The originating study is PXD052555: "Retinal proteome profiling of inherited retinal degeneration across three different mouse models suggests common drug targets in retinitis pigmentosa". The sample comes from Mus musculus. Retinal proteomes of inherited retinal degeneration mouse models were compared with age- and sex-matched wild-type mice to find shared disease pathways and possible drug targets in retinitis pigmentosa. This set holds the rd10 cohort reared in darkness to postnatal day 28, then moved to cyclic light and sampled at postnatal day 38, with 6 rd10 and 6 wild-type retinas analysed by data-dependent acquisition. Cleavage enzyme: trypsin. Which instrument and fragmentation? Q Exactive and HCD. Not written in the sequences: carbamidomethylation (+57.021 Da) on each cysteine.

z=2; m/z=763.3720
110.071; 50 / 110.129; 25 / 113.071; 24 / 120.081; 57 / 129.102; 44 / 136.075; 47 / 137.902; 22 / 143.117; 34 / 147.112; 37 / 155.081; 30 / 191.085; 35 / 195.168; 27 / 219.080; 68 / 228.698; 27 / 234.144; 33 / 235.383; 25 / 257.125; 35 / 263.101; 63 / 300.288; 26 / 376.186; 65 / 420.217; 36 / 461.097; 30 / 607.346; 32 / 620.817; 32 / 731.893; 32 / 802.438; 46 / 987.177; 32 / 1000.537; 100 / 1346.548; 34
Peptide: M(ox)ASGYPTPAITWSK
Match probability: 90%
Monoisotopic mass: 1524.7283 Da
Error: +0.8 ppm
Matched intensity: 42%
Backbone bonds with an ion: 6 of 13
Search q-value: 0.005
Measured neutral mass: 1524.729 Da
Specificity: one end was not made by the enzyme
Residues whose order the peaks leave open: M1-A2, S3-Y5, P6-T7, P8-T11
Matched peaks: {"y1": 147.112, "y2": 234.144, "y3": 420.217, "y7": 802.438, "y9": 1000.537, "b2": 219.080, "y1-H2O": 129.102, "b2-CH4SO": 155.081, "a2": 191.085, "immonium Y": 136.075}